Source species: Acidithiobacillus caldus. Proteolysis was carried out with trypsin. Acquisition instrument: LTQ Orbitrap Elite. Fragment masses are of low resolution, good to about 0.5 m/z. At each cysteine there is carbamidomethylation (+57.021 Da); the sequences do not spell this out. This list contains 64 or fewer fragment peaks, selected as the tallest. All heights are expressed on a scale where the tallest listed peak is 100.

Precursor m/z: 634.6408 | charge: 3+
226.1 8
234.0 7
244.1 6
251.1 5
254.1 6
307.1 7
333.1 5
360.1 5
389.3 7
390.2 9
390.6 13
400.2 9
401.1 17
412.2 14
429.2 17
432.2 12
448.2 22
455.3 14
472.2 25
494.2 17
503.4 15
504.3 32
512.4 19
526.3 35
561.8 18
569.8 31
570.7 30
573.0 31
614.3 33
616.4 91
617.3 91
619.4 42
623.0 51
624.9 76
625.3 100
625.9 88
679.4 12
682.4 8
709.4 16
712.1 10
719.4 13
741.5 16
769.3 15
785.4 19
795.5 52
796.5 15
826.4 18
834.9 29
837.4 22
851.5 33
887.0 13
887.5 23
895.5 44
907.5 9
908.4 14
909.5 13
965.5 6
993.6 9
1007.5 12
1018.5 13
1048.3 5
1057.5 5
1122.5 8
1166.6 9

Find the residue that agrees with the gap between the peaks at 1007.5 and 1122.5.
The gap comes to 115.0. The residue that fits is aspartate (D), residue mass 115.0.

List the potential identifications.
APRPGEQDGVDYHFVSK (secure, 99%)

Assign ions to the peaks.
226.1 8 unassigned
234.0 7 y2
244.1 6 unassigned
251.1 5 unassigned
254.1 6 unassigned
307.1 7 b3-18
333.1 5 y3
360.1 5 unassigned
389.3 7 unassigned
390.2 9 unassigned
390.6 13 unassigned
400.2 9 unassigned
401.1 17 unassigned
412.2 14 unassigned
429.2 17 unassigned
432.2 12 unassigned
448.2 22 y7^2+
455.3 14 unassigned
472.2 25 unassigned
494.2 17 unassigned
503.4 15 unassigned
504.3 32 b10^2+
512.4 19 unassigned
526.3 35 y9^2+
561.8 18 b11^2+
569.8 31 unassigned
570.7 30 unassigned
573.0 31 unassigned
614.3 33 unassigned
616.4 91 unassigned
617.3 91 y5
619.4 42 unassigned
623.0 51 unassigned
624.9 76 unassigned
625.3 100 unassigned
625.9 88 unassigned
679.4 12 unassigned
682.4 8 unassigned
709.4 16 unassigned
712.1 10 b13^2+
719.4 13 b7-17
741.5 16 unassigned
769.3 15 unassigned
785.4 19 b14^2+
795.5 52 unassigned
796.5 15 unassigned
826.4 18 unassigned
834.9 29 b15^2+
837.4 22 unassigned
851.5 33 b8
887.0 13 unassigned
887.5 23 unassigned
895.5 44 y7
907.5 9 unassigned
908.4 14 b9
909.5 13 unassigned
965.5 6 unassigned
993.6 9 unassigned
1007.5 12 b10
1018.5 13 unassigned
1048.3 5 unassigned
1057.5 5 unassigned
1122.5 8 b11
1166.6 9 y10

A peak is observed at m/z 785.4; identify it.
That's b14^2+ at m/z 785.4, in other words the first 14 residues (APRPGEQDGVDYHF), charge 2+.